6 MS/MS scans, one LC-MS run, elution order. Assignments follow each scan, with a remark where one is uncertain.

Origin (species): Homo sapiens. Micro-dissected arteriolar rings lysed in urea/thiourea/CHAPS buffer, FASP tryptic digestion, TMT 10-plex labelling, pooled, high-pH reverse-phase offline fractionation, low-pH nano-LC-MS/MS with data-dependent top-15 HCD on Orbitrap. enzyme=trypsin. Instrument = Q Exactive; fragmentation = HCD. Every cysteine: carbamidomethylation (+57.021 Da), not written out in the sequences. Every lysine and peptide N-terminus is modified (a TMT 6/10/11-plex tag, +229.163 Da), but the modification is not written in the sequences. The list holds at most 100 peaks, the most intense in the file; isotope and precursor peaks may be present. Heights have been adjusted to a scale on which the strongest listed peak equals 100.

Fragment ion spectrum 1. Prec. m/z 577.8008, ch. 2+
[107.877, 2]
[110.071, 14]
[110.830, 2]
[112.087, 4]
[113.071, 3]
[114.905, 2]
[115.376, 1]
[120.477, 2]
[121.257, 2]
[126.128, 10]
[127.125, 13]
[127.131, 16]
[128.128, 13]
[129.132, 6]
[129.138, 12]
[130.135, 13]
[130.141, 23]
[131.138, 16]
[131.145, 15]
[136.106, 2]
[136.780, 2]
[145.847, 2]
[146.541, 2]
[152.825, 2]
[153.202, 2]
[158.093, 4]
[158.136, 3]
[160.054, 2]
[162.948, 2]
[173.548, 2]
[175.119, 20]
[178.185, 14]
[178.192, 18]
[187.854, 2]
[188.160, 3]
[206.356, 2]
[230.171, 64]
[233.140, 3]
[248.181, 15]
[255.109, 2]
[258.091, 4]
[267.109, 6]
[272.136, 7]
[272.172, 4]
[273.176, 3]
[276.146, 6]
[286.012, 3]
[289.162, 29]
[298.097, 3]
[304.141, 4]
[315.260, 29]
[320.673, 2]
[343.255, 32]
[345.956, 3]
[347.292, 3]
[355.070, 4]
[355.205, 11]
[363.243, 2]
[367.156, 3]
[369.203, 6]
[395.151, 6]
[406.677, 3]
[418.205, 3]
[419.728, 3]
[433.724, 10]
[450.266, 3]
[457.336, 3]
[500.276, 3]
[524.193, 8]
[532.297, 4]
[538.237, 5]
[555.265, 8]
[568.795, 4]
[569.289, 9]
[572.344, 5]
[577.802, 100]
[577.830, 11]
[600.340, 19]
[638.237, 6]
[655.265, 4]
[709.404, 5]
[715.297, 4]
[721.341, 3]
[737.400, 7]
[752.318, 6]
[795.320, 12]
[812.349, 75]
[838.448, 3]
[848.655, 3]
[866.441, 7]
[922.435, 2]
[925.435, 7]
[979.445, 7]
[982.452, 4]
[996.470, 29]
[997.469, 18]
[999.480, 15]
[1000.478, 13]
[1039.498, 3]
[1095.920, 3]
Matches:
#1 LPCHENR 0.99
Peak identities: 110.07 -> H immonium | 112.09 -> R-NH3 immonium | 126.13 -> tag reporter | 127.13 -> tag reporter | 127.13 -> tag reporter | 128.13 -> tag reporter | 129.13 -> tag reporter | 129.14 -> tag reporter | 130.14 -> tag reporter | 130.14 -> tag reporter | 131.14 -> tag reporter | 131.15 -> tag reporter | 158.09 -> y1-NH3 | 175.12 -> y1 | 230.17 -> cleaved tag | 258.09 -> internal PC | 267.11 -> internal HE | 272.14 -> y2-NH3 | 289.16 -> y2 | 298.10 -> internal CH | 315.26 -> a1 | 343.26 -> b1 | 369.20 -> b4++ | 395.15 -> internal PCH | 406.68 -> y6++ | 418.21 -> y3 | 433.72 -> b5++ | 524.19 -> internal PCHE | 538.24 -> y4-NH3 | 555.27 -> y4 | 568.80 -> parent-H2O++ | 569.29 -> parent-NH3++ | 572.34 -> a3 | 577.80 -> parent++ | 600.34 -> b3 | 638.24 -> internal PCHEN | 709.40 -> a4 | 715.30 -> y5 | 737.40 -> b4 | 795.32 -> y6-NH3 | 812.35 -> y6 | 838.45 -> a5 | 866.44 -> b5

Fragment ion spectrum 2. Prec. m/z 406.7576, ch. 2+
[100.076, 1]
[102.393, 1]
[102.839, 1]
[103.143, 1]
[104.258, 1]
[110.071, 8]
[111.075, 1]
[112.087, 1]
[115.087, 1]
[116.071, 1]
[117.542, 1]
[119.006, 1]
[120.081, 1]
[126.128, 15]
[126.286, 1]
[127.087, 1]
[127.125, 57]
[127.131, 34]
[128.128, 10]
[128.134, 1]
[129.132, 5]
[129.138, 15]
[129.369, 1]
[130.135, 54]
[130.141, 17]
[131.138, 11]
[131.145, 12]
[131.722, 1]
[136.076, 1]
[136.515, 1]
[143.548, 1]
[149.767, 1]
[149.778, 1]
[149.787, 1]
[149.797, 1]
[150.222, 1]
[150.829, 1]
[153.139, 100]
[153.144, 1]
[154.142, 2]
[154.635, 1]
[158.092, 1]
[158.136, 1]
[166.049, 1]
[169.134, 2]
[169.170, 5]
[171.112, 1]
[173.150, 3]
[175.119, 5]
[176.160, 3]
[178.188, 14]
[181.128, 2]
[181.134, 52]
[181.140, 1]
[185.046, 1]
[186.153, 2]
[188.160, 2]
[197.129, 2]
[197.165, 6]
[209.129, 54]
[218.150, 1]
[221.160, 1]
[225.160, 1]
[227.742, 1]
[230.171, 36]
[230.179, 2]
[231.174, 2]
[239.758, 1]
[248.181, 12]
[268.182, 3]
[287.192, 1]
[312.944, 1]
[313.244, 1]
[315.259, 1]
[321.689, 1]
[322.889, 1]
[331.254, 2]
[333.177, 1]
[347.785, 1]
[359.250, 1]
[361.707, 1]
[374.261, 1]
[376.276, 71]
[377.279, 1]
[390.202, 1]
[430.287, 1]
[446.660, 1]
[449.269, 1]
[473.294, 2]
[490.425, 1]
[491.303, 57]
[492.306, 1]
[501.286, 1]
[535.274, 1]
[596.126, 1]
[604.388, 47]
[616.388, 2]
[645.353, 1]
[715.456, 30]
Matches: not identified

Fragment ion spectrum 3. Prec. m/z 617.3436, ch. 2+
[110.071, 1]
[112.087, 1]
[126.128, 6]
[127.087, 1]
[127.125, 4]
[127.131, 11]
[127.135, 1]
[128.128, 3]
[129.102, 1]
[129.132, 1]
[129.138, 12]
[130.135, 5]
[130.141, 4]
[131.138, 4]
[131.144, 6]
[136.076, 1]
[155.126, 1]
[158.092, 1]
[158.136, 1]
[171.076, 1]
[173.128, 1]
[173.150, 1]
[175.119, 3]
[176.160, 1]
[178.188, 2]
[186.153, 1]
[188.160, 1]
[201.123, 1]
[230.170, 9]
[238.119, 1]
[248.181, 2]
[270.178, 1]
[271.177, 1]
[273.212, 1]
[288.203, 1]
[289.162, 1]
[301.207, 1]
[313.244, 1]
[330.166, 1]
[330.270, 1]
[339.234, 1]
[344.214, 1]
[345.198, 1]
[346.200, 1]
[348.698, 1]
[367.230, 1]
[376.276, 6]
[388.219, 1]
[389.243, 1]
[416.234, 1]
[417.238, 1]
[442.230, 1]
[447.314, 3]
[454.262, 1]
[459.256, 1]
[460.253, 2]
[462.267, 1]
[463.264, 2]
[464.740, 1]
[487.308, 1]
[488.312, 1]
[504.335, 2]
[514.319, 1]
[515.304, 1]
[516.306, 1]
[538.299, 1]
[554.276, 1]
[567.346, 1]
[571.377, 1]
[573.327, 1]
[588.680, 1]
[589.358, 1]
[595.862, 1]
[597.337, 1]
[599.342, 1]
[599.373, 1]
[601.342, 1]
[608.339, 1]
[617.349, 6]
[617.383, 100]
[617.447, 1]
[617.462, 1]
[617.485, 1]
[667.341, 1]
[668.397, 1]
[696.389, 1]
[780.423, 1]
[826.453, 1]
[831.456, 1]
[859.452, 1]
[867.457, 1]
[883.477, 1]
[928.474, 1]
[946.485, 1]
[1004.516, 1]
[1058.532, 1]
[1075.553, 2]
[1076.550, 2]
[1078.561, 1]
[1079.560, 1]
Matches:
#1 HSLEYSLR 0.99
Peak identities: 110.07 -> H immonium | 112.09 -> R-NH3 immonium | 126.13 -> tag reporter | 127.13 -> tag reporter | 127.13 -> tag reporter | 127.14 -> tag reporter | 128.13 -> tag reporter | 129.13 -> tag reporter | 129.14 -> tag reporter | 130.14 -> tag reporter | 130.14 -> tag reporter | 131.14 -> tag reporter | 131.14 -> tag reporter | 136.08 -> Y immonium | 158.09 -> y1-NH3 | 175.12 -> y1 | 230.17 -> cleaved tag | 271.18 -> y2-NH3 | 288.20 -> y2 | 330.17 -> internal SLE | 339.23 -> a1 | 348.70 -> b4++ | 367.23 -> b1 | 454.26 -> b2 | 464.74 -> b6-H2O++ | 538.30 -> y4 | 567.35 -> b3 | 608.34 -> parent-H2O++ | 617.35 -> parent++ | 667.34 -> y5 | 668.40 -> a4 | 696.39 -> b4 | 780.42 -> y6 | 831.46 -> a5 | 859.45 -> b5 | 867.46 -> y7 | 928.47 -> b6-H2O | 946.49 -> b6

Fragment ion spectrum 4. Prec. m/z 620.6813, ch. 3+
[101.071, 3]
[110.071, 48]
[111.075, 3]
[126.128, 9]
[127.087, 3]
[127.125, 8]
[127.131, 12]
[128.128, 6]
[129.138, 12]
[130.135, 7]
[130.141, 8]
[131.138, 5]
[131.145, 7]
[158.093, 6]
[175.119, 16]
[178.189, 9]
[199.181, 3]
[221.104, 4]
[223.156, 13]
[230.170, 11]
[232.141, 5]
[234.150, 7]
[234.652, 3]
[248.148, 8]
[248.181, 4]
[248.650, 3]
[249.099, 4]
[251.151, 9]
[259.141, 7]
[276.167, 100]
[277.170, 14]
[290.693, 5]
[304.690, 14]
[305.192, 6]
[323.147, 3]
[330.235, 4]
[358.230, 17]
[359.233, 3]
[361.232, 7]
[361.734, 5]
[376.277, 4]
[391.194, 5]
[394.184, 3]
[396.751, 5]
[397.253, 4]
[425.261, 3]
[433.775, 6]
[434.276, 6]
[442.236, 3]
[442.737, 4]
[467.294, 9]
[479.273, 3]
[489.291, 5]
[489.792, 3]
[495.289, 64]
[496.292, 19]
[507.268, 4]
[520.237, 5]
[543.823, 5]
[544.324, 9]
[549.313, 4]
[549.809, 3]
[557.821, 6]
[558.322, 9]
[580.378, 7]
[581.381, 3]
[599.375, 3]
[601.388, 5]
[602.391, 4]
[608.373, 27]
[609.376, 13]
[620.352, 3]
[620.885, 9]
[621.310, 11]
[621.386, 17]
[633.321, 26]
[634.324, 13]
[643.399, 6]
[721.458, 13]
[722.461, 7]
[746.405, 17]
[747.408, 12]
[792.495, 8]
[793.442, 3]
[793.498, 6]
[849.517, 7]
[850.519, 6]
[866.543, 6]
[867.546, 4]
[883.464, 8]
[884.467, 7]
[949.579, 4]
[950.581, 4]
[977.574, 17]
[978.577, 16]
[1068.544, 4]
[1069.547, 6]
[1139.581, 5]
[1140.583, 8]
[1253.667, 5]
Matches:
#1 QHIIAGQHILEDTR 0.99
Peak identities: 101.07 -> Q immonium | 110.07 -> H immonium | 111.08 -> H immonium M+1 | 126.13 -> tag reporter | 127.13 -> tag reporter | 127.13 -> tag reporter | 128.13 -> tag reporter | 129.14 -> tag reporter | 130.14 -> tag reporter | 130.14 -> tag reporter | 131.14 -> tag reporter | 131.15 -> tag reporter | 158.09 -> y1-NH3 | 175.12 -> y1 | 223.16 -> internal HI-CO | 230.17 -> cleaved tag | 248.15 -> b2++ | 248.65 -> b2++ M+1 | 251.15 -> internal HI | 259.14 -> y2-NH3 | 276.17 -> y2 | 277.17 -> y2 M+1 | 304.69 -> b3++ | 305.19 -> b3++ M+1 | 323.15 -> internal GQH | 330.24 -> a1 | 358.23 -> b1 | 359.23 -> b1 M+1 | 361.23 -> b4++ | 361.73 -> b4++ M+1 | 391.19 -> y3 | 394.18 -> internal AGQH | 396.75 -> b5++ | 397.25 -> b5++ M+1 | 425.26 -> b6++ | 442.24 -> y7++ | 467.29 -> a2 | 489.29 -> b7++ | 489.79 -> b7++ M+1 | 495.29 -> b2 | 496.29 -> b2 M+1 | 520.24 -> y4 | 549.31 -> b8-NH3++ | 557.82 -> b8++ | 558.32 -> b8++ M+1 | 580.38 -> a3 | 581.38 -> a3 M+1 | 608.37 -> b3 | 609.38 -> b3 M+1 | 633.32 -> y5 | 634.32 -> y5 M+1 | 721.46 -> b4 | 722.46 -> b4 M+1 | 746.41 -> y6 | 747.41 -> y6 M+1 | 792.50 -> b5 | 793.50 -> b5 M+1 | 849.52 -> b6 | 850.52 -> b6 M+1 | 883.46 -> y7 | 884.47 -> y7 M+1 | 949.58 -> a7 | 950.58 -> a7 M+1 | 977.57 -> b7 | 978.58 -> b7 M+1 | 1068.54 -> y9 | 1139.58 -> y10

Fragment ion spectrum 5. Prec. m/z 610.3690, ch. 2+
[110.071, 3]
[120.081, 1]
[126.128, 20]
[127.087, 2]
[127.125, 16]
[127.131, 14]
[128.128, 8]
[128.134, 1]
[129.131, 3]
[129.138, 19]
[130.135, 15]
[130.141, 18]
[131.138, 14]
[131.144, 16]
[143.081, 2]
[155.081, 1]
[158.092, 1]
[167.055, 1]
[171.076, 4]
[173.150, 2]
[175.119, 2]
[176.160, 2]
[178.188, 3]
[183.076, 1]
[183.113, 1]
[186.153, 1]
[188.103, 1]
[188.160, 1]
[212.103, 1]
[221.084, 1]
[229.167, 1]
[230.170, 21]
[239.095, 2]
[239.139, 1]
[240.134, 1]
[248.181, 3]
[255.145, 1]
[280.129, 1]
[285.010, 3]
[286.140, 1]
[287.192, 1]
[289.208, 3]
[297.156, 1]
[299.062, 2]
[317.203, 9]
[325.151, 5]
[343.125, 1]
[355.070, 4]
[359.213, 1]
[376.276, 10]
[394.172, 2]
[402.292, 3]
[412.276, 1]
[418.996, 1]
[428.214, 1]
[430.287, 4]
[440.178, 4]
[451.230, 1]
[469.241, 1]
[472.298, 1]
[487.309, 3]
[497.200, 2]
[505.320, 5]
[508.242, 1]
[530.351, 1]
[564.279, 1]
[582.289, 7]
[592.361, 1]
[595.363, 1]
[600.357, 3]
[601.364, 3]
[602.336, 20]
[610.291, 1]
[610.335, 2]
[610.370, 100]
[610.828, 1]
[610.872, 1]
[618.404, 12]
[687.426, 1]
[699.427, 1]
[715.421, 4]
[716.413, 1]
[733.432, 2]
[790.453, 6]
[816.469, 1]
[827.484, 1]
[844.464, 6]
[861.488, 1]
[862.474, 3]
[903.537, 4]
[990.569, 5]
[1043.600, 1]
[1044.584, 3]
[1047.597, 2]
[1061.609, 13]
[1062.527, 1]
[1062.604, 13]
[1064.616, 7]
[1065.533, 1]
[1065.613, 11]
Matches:
#1 SLGDLEK 0.99
Peak identities: 126.13 -> tag reporter | 127.13 -> tag reporter | 127.13 -> tag reporter | 128.13 -> tag reporter | 128.13 -> tag reporter | 129.13 -> tag reporter | 129.14 -> tag reporter | 130.14 -> tag reporter | 130.14 -> tag reporter | 131.14 -> tag reporter | 131.14 -> tag reporter | 230.17 -> cleaved tag | 286.14 -> internal LGD | 289.21 -> a1 | 317.20 -> b1 | 376.28 -> y1 | 402.29 -> a2 | 412.28 -> b2-H2O | 430.29 -> b2 | 487.31 -> b3 | 505.32 -> y2 | 601.36 -> parent-H2O++ | 602.34 -> b4 | 610.37 -> parent++ | 610.87 -> parent++ M+1 | 618.40 -> y3 | 687.43 -> a5 | 715.42 -> b5 | 733.43 -> y4 | 790.45 -> y5 | 816.47 -> a6 | 844.46 -> b6 | 903.54 -> y6

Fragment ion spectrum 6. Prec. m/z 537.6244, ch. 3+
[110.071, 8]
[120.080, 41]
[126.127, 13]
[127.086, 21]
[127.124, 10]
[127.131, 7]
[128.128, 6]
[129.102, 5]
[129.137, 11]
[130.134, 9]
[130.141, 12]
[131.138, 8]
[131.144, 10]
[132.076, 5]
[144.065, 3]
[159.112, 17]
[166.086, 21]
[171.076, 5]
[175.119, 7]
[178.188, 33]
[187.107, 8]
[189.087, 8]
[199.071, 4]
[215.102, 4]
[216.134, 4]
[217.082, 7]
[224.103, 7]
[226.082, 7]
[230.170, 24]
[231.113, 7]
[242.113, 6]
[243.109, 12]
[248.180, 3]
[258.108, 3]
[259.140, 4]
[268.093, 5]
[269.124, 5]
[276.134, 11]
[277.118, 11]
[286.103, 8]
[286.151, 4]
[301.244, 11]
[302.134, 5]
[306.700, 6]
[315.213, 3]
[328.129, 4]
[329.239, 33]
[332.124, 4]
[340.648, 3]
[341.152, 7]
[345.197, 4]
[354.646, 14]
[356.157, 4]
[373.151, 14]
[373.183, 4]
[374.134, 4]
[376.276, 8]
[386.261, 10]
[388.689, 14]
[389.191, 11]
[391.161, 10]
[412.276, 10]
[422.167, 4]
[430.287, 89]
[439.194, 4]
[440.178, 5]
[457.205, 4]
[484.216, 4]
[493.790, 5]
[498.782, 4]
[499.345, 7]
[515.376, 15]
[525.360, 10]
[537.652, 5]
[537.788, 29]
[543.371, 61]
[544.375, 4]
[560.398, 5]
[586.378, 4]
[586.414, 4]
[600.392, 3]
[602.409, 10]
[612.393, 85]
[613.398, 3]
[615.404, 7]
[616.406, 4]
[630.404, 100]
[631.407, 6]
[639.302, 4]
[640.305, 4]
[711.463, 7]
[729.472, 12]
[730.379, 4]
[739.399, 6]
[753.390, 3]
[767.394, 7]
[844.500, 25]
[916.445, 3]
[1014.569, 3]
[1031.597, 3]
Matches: unassigned